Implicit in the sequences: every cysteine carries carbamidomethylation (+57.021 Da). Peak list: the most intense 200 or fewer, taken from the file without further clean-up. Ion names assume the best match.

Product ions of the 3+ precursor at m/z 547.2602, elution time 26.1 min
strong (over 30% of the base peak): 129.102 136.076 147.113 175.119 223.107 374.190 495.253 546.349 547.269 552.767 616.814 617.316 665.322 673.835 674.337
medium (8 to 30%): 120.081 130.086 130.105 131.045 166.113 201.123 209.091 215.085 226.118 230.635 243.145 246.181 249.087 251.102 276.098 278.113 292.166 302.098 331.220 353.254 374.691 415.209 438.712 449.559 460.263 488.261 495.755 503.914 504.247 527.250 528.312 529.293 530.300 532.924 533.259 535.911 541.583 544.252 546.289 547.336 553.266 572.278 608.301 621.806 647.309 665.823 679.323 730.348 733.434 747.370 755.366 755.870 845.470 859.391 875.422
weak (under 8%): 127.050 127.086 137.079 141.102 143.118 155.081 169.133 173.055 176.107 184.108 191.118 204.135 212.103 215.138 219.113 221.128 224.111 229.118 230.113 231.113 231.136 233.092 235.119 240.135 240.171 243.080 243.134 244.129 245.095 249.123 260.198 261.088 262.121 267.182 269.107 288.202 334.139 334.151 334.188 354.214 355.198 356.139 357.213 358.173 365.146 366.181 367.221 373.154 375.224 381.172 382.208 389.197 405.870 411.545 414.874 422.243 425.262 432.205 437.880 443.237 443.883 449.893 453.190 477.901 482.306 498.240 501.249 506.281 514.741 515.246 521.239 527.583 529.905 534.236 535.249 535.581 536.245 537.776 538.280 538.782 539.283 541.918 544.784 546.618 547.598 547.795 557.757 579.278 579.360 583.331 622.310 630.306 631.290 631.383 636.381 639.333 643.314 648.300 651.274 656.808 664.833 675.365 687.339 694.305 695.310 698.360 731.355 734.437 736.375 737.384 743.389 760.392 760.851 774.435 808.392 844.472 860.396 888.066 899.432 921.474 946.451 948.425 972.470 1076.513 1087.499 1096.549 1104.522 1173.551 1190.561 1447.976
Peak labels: 175.119 y1 +R | 331.220 y2 +R | 166.113 y2²⁺ | 460.263 y3 +E | 230.635 y3²⁺ | 747.370 y6 +SAE | 374.190 y6²⁺ | 438.712 y7²⁺ +E | 495.253 y8²⁺ +L | 1104.522 y9 +D | 552.767 y9²⁺ | 616.814 y10²⁺ +K | 411.545 y10³⁺ | 673.835 y11²⁺ +N | 449.559 y11³⁺ | 755.366 y12²⁺ +Y | 503.914 y12³⁺ | 131.045 b1 +[Carbamyl]-S | 651.274 b5 | 443.237 y3-NH3 | 572.278 y4-NH3 | 643.314 y5-NH3 | 730.348 y6-NH3 | 859.391 y7-NH3 | 972.470 y8-NH3 | 1087.499 y9-NH3 | 544.252 y9-NH3²⁺ | 608.301 y10-NH3²⁺ | 664.833 y11-H2O²⁺ | 665.322 y11-NH3²⁺ | 276.098 b2-H2O | 541.583 precursor-NH3³⁺ | 201.123 int DL-CO | 215.138 int LE-CO | 229.118 int DL | 243.134 int LE | 243.145 int NK | 244.129 int KD | 278.113 int YN | 357.213 int KDL | 358.173 int NKD | 136.076 immonium Y | 137.079 immonium Y M+1 | 231.136 y3²⁺ M+1 | 374.691 y6²⁺ M+1 | 449.893 y11³⁺ M+1 | 495.755 y8²⁺ M+1 | 504.247 y12³⁺ M+1 | 541.918 precursor-NH3³⁺ M+1 | 553.266 y9²⁺ M+1 | 617.316 y10²⁺ M+1 | 665.823 y11-NH3²⁺ M+1 | 674.337 y11²⁺ M+1 | 731.355 y6-NH3 M+1 | 755.870 y12²⁺ M+1 | 860.396 y7-NH3 M+1
Plausible peptides:
  [Carbamyl]-SYNKDLESAEERR: 99%
Precursor error: -0.6 ppm
Explained intensity: 48%
Organism: Homo sapiens
Measured neutral mass: 1638.759 Da
Stretches of unproven order: S8-E10

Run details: Sample: Homo sapiens. The sample: clinical group: histologically normal; time: fetal; material: testis; extract: basic reversed-phase peptide fractionation; method: basic reversed-phase fractionation, LTQ Orbitrap Elite; fraction: 01. The digestion used trypsin. Fragmentation | HCD.